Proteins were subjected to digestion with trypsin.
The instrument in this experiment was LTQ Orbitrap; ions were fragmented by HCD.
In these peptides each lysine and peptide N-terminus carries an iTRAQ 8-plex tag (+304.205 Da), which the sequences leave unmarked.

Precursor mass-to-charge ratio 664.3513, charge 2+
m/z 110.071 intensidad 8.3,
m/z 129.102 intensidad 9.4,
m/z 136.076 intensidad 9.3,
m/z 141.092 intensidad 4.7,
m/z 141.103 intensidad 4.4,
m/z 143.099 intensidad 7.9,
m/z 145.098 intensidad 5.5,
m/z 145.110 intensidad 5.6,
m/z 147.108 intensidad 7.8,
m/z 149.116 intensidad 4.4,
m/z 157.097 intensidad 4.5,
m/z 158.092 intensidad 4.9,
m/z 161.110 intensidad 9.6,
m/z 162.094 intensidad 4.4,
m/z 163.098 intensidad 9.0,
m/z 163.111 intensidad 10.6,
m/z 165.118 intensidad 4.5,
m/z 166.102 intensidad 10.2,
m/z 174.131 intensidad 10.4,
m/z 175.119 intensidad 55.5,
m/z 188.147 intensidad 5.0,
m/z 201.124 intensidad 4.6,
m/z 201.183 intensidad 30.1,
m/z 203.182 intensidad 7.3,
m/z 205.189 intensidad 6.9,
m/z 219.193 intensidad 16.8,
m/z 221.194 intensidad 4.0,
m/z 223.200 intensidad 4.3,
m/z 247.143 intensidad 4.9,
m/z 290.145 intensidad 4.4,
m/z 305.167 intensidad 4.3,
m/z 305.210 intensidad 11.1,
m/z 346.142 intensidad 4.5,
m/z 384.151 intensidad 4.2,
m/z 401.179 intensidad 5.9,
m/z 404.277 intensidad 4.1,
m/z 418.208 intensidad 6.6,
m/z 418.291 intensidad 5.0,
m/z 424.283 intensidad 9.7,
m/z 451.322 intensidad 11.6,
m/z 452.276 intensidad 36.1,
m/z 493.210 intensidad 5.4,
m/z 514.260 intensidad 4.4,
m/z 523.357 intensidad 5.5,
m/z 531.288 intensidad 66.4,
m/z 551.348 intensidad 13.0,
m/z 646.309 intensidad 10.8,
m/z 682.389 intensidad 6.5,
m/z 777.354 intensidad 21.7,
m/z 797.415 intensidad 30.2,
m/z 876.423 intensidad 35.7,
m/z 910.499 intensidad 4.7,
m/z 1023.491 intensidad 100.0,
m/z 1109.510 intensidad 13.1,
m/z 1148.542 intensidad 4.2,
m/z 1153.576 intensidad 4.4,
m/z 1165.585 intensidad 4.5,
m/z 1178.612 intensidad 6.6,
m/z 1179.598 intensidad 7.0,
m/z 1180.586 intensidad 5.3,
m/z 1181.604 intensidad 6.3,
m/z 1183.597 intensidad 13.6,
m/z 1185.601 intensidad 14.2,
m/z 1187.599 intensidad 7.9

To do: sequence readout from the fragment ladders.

Precursor m/z 664.3513 at 2+ works out to 1326.688 Da neutral mass.

y series, C-terminal end first, starting from the mass of water plus a proton (19.018):
y1 175.119: +156.101 = R
y2 290.145: +115.026 = D
y3 418.208: +128.063 = Q
y4 531.288: +113.080 = L/I
y5 646.309: +115.021 = D
y6 777.354: +131.045 = M
y7 876.423: +99.069 = V
MH+ minus the last y ion: 451.27 = F with the terminal +304.21

Series: b; read from: N-terminus; start: a proton (1.007):
b1 452.276: +451.269 = F with the terminal +304.21
b2 551.348: +99.072 = V
b3 682.389: +131.041 = M
b4 797.415: +115.026 = D
b5 910.499: +113.084 = L/I
b7 1153.576: +243.077 = tentatively D + Q, or E + N, order unknown
Final b -> MH+ less water: 156.11 = R

FVMDIQDR, calculated mass 1326.691 Da, is the peptide that was matched. Telling L from I takes more than these masses.

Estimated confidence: 0.99
Fragment assignments:
mz,ion
158.092,y1-NH3
175.119,y1
290.145,y2
305.210,tag ion
346.142,int VMD
401.179,y3-NH3
418.208,y3
424.283,a1
452.276,b1
514.260,y4-NH3
523.357,a2
531.288,y4
551.348,b2
646.309,y5
682.389,b3
777.354,y6
797.415,b4
876.423,y7
910.499,b5
1153.576,b7